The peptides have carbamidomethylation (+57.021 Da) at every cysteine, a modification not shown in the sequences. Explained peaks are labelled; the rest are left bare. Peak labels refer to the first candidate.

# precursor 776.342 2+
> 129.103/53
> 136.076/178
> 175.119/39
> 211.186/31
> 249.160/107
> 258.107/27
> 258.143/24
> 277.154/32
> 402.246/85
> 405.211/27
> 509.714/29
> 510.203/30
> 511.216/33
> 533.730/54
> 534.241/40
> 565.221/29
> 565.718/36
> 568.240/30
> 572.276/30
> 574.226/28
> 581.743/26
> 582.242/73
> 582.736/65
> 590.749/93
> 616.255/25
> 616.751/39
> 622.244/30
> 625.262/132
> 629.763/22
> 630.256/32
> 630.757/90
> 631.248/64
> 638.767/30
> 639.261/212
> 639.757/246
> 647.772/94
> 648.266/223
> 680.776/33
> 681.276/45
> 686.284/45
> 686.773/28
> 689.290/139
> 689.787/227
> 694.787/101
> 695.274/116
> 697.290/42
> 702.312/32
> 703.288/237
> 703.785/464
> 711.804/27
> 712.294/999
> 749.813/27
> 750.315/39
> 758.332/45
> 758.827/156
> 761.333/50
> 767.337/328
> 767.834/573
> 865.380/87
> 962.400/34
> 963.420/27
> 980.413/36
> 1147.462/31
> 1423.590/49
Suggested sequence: not identified

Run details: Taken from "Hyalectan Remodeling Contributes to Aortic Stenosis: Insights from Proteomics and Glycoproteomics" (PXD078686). The sample analysed here came from Homo sapiens. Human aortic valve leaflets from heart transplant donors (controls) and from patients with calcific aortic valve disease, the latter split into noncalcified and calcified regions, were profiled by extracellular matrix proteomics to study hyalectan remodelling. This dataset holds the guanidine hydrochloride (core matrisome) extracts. The digesting enzyme was trypsin. Fragment spectra were generated by HCD and measured on Q Exactive HF.